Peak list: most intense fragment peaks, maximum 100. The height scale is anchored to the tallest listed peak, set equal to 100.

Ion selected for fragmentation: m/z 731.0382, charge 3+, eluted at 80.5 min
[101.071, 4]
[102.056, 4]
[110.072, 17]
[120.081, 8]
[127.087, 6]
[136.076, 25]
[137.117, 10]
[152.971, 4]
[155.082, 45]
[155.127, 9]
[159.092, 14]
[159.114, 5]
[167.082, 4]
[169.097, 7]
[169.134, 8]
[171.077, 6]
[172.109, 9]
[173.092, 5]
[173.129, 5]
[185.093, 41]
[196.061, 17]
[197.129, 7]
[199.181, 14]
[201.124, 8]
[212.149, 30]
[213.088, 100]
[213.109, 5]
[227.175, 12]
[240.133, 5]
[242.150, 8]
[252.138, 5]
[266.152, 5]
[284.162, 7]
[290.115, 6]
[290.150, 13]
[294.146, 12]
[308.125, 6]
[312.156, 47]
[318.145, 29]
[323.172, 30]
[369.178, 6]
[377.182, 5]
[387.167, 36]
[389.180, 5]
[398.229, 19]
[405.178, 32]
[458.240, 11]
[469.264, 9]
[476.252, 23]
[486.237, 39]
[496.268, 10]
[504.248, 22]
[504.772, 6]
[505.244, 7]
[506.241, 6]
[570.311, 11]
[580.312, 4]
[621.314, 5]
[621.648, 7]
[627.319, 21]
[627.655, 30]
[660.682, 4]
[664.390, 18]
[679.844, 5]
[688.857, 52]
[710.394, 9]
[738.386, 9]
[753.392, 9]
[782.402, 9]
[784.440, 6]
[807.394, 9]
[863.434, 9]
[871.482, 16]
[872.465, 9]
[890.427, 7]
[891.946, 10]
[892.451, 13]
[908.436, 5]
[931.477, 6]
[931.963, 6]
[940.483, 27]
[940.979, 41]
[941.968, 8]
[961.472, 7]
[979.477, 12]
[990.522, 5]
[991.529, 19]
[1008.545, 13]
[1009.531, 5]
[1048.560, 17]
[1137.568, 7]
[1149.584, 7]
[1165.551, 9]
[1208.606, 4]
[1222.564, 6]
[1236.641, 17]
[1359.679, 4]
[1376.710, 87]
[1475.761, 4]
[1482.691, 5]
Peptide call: DPVPGYSVPAAEHSTITAWGK(+8)
Probability correct: 0.99
Formula: C93[13C]6H147N23[15N]2O31
Precursor mass error: +4.1 ppm
Explained intensity: 65%
Measured neutral mass: 2190.093 Da
Order not shown by the fragments: D1-P2, Y6-S7, P9-A10, T15-I16
Peak identities:
155.127 y1 +K(+8)
212.149 y2 +G
398.229 y3 +W
469.264 y4 +A
570.311 y5 +T
784.440 y7 +TI
871.482 y8 +S
1008.545 y9 +H
504.772 y9²⁺
1137.568 y10 +E
1208.606 y11 +A
1376.710 y13 +PA
688.857 y13²⁺
1475.761 y14 +V
738.386 y14²⁺
863.434 y16²⁺ +YS
891.946 y17²⁺ +G
940.483 y18²⁺ +P
627.319 y18³⁺
213.088 b2 +DP
312.156 b3 +V
137.117 y1-H2O
990.522 y9-H2O
1359.679 y13-NH3
679.844 y13-H2O²⁺
931.477 y18-H2O²⁺
931.963 y18-NH3²⁺
294.146 b3-H2O
1165.551 b12-H2O
185.093 a2
284.162 a3
127.087 int. PG-CO
155.082 int. PG
169.097 int. PA
169.134 int. PV-CO
173.092 int. TA
197.129 int. PV
240.133 int. PAA
290.115 int. GYS-H2O
308.125 int. GYS
318.145 int. PGY
369.178 int. PAAE
405.178 int. PGYS
504.248 int. PGYSV
102.056 imm(E)
110.072 imm(H)
136.076 imm(Y)
159.092 imm(W)
627.655 y18³⁺ iso1
892.451 y17²⁺ iso1
940.979 y18²⁺ iso1

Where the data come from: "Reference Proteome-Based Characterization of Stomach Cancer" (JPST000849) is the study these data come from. This sample is of Homo sapiens origin. The sample: strain: SNU-16; material: cells; health: stomach cancer; fraction: fraction 6. Digest: trypsin. MS instrument: Q Exactive | fragmentation: HCD.